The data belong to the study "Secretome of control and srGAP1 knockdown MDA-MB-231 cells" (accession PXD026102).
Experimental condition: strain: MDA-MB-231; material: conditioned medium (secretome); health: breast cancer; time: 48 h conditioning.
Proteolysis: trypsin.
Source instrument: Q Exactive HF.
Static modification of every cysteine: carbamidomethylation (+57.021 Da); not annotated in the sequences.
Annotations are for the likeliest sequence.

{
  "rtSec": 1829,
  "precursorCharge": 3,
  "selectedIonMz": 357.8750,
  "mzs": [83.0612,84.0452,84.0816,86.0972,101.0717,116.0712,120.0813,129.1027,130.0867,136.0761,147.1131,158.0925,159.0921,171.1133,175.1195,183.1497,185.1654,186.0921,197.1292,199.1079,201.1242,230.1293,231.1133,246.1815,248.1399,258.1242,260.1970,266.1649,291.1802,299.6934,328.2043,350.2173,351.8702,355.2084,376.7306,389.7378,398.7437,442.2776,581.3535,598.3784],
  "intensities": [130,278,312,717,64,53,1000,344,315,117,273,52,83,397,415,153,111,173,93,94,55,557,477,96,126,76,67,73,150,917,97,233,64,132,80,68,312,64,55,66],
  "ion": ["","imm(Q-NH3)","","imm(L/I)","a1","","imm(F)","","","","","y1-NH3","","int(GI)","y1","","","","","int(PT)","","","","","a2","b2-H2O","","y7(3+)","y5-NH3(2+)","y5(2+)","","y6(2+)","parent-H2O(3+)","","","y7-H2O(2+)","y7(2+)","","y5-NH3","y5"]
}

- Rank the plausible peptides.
    QFPTPGIRR [99%]